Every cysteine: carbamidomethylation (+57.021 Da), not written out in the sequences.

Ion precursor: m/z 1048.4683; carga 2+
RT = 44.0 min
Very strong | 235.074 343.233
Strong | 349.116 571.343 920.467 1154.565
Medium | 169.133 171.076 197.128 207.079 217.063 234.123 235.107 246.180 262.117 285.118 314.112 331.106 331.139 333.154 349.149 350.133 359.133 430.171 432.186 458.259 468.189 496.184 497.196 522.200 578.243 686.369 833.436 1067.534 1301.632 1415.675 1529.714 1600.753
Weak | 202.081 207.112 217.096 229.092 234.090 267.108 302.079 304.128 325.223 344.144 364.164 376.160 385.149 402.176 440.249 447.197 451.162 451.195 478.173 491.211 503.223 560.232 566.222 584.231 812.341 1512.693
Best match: M[Oxidation]SNFANNFSFSFDLDPVK
P(correct): 99%
Formula: C95H134N22O30S
Calculated mass: 2094.9357 Da
Explained intensity: 87%
Backbone bonds with an ion: 15 of 17
Protein: TonB-dependent receptor (Fjoh_1260, A5FKG9)
Protein positions: 463-480
Species: Flavobacterium johnsoniae
Observed mass: 2094.922 Da
Order taken from the database: M1-S2, V17-K18
Matched peaks: y(3)+ 343.233, b(2)+ 235.074, b(3)+ 349.116, y(10)+ 1154.565, y(8)+ 920.467, y(5)+ 571.343, y(4)+ 458.259, b(4)+ 496.184, int(PV-CO) 169.133, y(9)+ 1067.534, y(6)+ 686.369, y(11)+ 1301.632, int(PV) 197.128, int(NF) 262.117, y(7)+ 833.436, a(4)+ 468.189, int(NF-CO) 234.123, b(3)-CH4SO+ 285.118, y(2)+ 246.180, y(13)+ 1529.714, int(FS) 235.107, int(SNF) 349.149, y(12)+ 1415.675, int(SNF-H2O) 331.139, b(2)-H2O+ 217.063, int(SFD) 350.133, y(14)+ 1600.753, b(3)-H2O+ 331.106, b(4)-CH4SO+ 432.186, b(2)-CH4SO+ 171.076, a(2)+ 207.079, int(NFA) 333.154, int(NNF) 376.160, int(FS-CO) 207.112, int(NN) 229.092, int(FDLD) 491.211, int(SN) 202.081, int(NFAN) 447.197, y(13)-NH3+ 1512.693, b(4)-H2O+ 478.173, y(4)-H2O+ 440.249, int(FS-H2O) 217.096, y(3)-H2O+ 325.223, int(DLD) 344.144, b(5)-CH4SO+ 503.223

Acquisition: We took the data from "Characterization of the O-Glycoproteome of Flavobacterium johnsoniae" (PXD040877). Organism of origin: Flavobacterium johnsoniae UW101. Sample conditions: strain: UW101; material: soluble fraction; extract: SDS-PAGE gel bands, trypsin digest. Protein digestion was performed with trypsin. Which instrument? Orbitrap Fusion Lumos.